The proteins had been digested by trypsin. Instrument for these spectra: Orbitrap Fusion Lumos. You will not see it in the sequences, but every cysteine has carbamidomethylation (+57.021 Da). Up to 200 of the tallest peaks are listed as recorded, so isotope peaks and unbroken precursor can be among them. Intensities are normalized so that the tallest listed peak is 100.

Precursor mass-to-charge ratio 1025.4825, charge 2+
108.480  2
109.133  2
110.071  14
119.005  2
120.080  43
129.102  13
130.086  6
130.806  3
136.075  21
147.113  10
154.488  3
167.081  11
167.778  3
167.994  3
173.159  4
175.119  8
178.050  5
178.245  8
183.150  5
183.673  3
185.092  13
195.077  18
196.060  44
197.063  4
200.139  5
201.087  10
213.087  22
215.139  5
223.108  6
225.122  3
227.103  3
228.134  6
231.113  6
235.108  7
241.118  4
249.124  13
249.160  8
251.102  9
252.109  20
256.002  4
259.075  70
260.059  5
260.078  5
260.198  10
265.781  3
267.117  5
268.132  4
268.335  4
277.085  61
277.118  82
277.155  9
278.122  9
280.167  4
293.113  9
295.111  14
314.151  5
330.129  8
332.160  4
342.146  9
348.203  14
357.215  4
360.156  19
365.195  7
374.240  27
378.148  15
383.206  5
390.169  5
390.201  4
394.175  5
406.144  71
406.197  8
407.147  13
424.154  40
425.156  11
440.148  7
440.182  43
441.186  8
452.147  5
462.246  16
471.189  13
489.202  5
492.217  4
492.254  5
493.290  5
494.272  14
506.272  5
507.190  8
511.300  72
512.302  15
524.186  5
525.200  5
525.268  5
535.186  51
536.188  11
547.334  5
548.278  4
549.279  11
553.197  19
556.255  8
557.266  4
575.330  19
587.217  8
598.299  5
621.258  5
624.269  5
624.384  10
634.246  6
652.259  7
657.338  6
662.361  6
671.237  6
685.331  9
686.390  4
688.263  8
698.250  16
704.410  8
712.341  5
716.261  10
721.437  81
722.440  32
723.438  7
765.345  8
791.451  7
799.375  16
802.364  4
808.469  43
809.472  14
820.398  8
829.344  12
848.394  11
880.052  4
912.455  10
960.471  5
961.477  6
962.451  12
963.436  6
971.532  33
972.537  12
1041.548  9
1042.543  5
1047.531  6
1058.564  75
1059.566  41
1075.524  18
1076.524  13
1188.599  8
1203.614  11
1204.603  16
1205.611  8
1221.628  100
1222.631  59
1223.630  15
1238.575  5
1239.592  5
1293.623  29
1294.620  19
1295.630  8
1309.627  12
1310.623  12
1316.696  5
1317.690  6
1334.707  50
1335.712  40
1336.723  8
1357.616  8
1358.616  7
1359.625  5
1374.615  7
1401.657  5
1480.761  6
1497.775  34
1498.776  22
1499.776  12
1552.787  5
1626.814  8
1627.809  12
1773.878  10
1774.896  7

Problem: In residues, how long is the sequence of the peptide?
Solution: 16 residues long.

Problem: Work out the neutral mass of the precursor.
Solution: The m/z less the proton mass (1.00728), all multiplied by 2, is 2048.950 Da.

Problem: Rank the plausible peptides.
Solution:
  EM[+15.9949]FEYLYSYSPLHNLK	0.99

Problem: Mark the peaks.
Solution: 1221.628 (y10), 277.118 (int. FE), 721.437 (y6), 1058.564 (y9), 511.300 (y4), 406.144 (b3-H2O), 259.075 (b2-H2O), 277.085 (b2), 1222.631 (y10 isotope), 535.186 (b4-H2O), 1334.707 (y11), 808.469 (y7), 120.080 (Imm-F), 440.182 (int. FEY), 1059.566 (y9 isotope), 1335.712 (y11 isotope), 424.154 (b3), 1497.775 (y12), 971.532 (y8), 722.440 (y6 isotope), 374.240 (y3), 1498.776 (y12 isotope), 213.087 (b2-CH4SO), 136.075 (Imm-Y), 252.109 (int. HN), 553.197 (b4), 575.330 (int. PLHNL), 360.156 (b3-CH4SO), 698.250 (b5-H2O), 1204.603 (y10-NH3), 462.246 (int. PLHN), 512.302 (y4 isotope), 1223.630 (y10 2nd isotope), 295.111 (int. M[+15.9949]F), 809.472 (y7 isotope), 494.272 (y4-NH3), 110.071 (Imm-H), 348.203 (int. PLH), 185.092 (int. SP), 407.147 (b3-H2O isotope), 249.124 (int. FE-CO), 129.102 (y1-H2O), 1627.809 (y13 isotope), 1499.776 (y12 2nd isotope), 972.537 (y8 isotope), 829.344 (b6), 167.081 (int. SP-H2O), 536.188 (b4-H2O isotope), 1203.614 (y10-H2O), 425.156 (b3 isotope), 624.384 (y5), 147.113 (y1), 716.261 (b5), 260.198 (y2), 1773.878 (y14), 251.102 (int. YS), 278.122 (int. FE isotope), 277.155 (int. YL), 293.113 (int. EY), 587.217 (int. M[+15.9949]FEY), 406.197 (int. EYL), 765.345 (b6-CH4SO), 1205.611 (y10-NH3 isotope), 1626.814 (y13), 1336.723 (y11 2nd isotope), 249.160 (int. YL-CO), 441.186 (int. FEY isotope), 688.263 (a5), 704.410 (y6-NH3), 1774.896 (y14 isotope), 652.259 (b5-CH4SO), 365.195 (int. LHN), 723.438 (y6 2nd isotope), 1480.761 (y12-NH3), 228.134 (int. NL), 130.086 (y1-NH3), 1317.690 (y11-NH3), 223.108 (int. YS-CO), 525.200 (a4), 489.202 (b4-CH4SO), 260.078 (b2-H2O isotope), 267.117 (int. M[+15.9949]F-CO), 200.139 (int. NL-CO), 1316.696 (y11-H2O), 493.290 (y4-H2O), 357.215 (y3-NH3)

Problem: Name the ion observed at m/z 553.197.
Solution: The signal at m/z 553.197 corresponds to b4, namely the first 4 residues (EMFE), charge 1+.